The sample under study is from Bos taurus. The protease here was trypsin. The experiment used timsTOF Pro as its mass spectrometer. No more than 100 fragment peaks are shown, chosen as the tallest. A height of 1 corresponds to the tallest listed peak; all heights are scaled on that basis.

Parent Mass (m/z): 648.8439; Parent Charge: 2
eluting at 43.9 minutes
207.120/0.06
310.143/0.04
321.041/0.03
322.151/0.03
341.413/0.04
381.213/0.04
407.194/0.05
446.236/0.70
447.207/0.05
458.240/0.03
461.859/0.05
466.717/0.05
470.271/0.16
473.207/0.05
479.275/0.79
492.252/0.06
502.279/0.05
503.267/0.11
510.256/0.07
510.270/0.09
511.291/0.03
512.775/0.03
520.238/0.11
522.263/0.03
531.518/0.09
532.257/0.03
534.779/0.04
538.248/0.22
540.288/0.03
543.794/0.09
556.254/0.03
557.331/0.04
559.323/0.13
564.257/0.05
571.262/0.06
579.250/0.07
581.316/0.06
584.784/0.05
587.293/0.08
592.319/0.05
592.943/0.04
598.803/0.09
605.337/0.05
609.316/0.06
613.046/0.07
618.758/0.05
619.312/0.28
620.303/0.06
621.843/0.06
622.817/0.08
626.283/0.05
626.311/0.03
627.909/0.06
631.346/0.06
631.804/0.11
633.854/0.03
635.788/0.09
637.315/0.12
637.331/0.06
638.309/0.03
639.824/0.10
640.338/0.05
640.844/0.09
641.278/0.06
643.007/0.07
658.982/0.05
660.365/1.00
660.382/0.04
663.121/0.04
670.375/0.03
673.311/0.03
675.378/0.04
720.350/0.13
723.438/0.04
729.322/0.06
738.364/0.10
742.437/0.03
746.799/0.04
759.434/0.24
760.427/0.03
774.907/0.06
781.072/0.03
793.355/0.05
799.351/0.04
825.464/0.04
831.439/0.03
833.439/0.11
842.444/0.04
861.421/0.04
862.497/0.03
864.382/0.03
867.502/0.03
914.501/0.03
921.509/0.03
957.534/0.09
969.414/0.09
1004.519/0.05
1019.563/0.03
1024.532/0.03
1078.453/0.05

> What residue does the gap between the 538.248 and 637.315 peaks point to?
Between the peaks lies a gap of 99.067, matching valine (V), for which the residue mass is 99.068.

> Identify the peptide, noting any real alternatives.
(pyro)-QVEPTVTISPSR
Match confidence: 99%

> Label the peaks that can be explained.
y6 at 660.365; y9(2+) at 479.275; y4 at 446.236; b6-H2O at 619.312; y7 at 759.434; b5 at 538.248; y9-H2O(2+) at 470.271; b7-H2O at 720.350; y5 at 559.323; b6 at 637.315; b5-H2O at 520.238; b8-H2O at 833.439; b7 at 738.364; y9 at 957.534; y10(2+) at 543.794; a5 at 510.256; prec-NH3(2+) at 640.338; y10-H2O(2+) at 534.779